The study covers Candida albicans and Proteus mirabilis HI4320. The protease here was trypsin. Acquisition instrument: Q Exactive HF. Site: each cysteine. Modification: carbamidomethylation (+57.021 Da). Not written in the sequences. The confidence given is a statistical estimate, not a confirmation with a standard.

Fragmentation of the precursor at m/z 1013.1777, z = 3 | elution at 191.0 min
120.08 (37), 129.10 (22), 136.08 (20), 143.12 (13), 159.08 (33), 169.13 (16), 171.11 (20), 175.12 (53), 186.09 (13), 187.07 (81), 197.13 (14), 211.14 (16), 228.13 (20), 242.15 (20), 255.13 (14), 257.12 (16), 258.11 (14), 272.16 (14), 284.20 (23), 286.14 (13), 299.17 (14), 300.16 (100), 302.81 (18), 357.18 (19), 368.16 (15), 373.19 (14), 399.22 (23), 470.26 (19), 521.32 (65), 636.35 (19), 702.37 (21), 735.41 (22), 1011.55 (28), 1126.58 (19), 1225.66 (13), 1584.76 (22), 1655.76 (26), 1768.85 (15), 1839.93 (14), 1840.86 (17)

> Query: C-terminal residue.
Residue: arginine (R).

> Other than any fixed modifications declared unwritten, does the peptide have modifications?
No modification to report.

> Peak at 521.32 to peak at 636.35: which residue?
The separation is 115.03, consistent with aspartate (D) at residue mass 115.03.

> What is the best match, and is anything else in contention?
1. DALVAANIEMGLALADDEVDYLVDAFKR, 99%

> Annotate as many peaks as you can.
  120.08 immonium F
  136.08 immonium Y
  143.12 int. VA-CO
  159.08 a2
  171.11 int. VA
  175.12 y1
  186.09 int. AN
  187.07 b2
  228.13 int. NI
  242.15 int. VAA
  257.12 int. AAN
  272.16 a3
  284.20 int. ALV
  286.14 int. VDA
  299.17 int. ANI
  300.16 b3
  357.18 int. NIE
  373.19 int. MGLA
  399.22 b4
  470.26 b5
  521.32 y4
  636.35 y5
  735.41 y6
  1011.55 y8
  1126.58 y9
  1225.66 y10
  1584.76 y13
  1768.85 y15
  1839.93 y16

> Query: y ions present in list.
y1, y4, y5, y6, y8, y9, y10, y13, y15 and y16.